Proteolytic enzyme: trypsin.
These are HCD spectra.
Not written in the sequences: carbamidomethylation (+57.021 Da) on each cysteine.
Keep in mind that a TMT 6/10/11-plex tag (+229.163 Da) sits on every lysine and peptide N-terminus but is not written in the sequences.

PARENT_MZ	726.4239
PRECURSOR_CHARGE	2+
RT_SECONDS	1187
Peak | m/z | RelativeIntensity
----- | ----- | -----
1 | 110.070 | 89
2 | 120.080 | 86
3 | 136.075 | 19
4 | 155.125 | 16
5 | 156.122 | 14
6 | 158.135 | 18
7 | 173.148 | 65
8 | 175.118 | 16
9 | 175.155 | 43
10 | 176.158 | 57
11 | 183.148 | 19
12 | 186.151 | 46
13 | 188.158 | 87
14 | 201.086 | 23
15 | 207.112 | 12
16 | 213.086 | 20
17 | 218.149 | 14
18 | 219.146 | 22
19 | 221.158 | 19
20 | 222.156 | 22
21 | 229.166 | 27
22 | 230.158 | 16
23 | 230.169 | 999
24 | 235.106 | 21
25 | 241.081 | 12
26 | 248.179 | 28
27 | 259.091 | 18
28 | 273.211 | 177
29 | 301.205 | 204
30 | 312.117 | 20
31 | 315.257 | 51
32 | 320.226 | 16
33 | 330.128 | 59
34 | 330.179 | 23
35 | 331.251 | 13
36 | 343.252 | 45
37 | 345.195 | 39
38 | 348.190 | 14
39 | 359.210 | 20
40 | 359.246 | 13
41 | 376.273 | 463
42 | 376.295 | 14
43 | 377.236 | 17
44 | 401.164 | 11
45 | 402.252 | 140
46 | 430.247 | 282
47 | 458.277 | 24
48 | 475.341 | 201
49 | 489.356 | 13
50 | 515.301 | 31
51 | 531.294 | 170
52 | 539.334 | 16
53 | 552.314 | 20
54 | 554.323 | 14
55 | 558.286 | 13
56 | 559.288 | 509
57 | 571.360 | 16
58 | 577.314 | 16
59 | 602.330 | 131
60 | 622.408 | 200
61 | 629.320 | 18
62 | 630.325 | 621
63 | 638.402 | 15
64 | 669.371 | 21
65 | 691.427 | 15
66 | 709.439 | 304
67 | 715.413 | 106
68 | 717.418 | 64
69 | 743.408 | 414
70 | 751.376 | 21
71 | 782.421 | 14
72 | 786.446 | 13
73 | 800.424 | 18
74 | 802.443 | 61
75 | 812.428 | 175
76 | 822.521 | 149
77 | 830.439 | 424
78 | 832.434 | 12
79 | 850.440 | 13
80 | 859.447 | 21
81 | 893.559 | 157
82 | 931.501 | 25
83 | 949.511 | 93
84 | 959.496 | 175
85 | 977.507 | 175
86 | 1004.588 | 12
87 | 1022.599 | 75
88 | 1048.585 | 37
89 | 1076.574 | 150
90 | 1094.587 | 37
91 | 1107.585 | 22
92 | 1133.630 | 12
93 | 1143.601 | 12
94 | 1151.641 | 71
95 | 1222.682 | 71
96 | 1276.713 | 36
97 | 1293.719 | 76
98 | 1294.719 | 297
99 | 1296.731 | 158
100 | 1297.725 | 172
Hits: {"AEEALSFVK": "99%"}
Mods: only the fixed ones
Formula: C61[13C]8H112N12[15N]2O19
Calculated monoisotopic mass: 1450.8437 Da
Cleavages seen: 8 of 8
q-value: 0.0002
Precursor neutral mass: 1450.833 Da
Marked peaks:
376.27 → y1
475.34 → y2
622.41 → y3
709.44 → y4
822.52 → y5
893.56 → y6
1022.60 → y7
1151.64 → y8
301.21 → b1
430.25 → b2
559.29 → b3
630.33 → b4
743.41 → b5
830.44 → b6
977.51 → b7
1076.57 → b8
359.25 → y1-NH3
691.43 → y4-H2O
1004.59 → y7-H2O
1133.63 → y8-H2O
812.43 → b6-H2O
959.50 → b7-H2O
273.21 → a1
402.25 → a2
531.29 → a3
602.33 → a4
715.41 → a5
802.44 → a6
949.51 → a7
1048.59 → a8
717.42 → p-H2O^2
201.09 → int. EA
207.11 → int. SF-CO
235.11 → int. SF
241.08 → int. EE-H2O
259.09 → int. EE
312.12 → int. EEA-H2O
330.13 → int. EEA
330.18 → int. LSF-H2O
348.19 → int. LSF
120.08 → imm. F
230.17 → whole tag